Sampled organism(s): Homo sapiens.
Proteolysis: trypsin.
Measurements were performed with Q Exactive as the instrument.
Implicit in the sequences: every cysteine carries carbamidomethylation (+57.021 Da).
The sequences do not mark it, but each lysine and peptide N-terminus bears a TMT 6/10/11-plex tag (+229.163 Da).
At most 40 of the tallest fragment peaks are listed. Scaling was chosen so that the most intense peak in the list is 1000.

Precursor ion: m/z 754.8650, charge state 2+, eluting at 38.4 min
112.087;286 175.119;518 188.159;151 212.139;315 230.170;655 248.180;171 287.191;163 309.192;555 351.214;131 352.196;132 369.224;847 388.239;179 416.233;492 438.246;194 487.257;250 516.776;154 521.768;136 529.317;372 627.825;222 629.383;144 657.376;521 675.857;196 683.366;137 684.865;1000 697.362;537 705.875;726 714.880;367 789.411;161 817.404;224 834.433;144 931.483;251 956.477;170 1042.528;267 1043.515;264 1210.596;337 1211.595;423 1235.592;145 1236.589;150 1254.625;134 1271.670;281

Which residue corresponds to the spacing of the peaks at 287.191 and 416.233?
The step is 129.042; glutamate (E) has residue mass 129.043 and matches it.

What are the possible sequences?
GELQCRS[+79.9663]PPR
Est. probability: 99%

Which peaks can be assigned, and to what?
* 112.087 = Imm-R-NH3
* 175.119 = y1
* 230.170 = tag ion
* 287.191 = b1
* 351.214 = y3-H2O
* 352.196 = y3-NH3
* 369.224 = y3
* 388.239 = a2
* 416.233 = b2
* 438.246 = y4-H3PO4
* 487.257 = b6++
* 521.768 = b7-H3PO4++
* 529.317 = b3
* 629.383 = a4
* 657.376 = b4
* 705.875 = parent-H3PO4++
* 789.411 = a5
* 817.404 = b5
* 956.477 = b6-NH3
* 1042.528 = b7-H3PO4

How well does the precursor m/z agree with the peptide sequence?
The theoretical value, m/z 754.8658, yields a relative error of -1.0 ppm.

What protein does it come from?
TBC1 domain family member 10A (TBC1D10A, Q9BXI6), residues 377 to 386.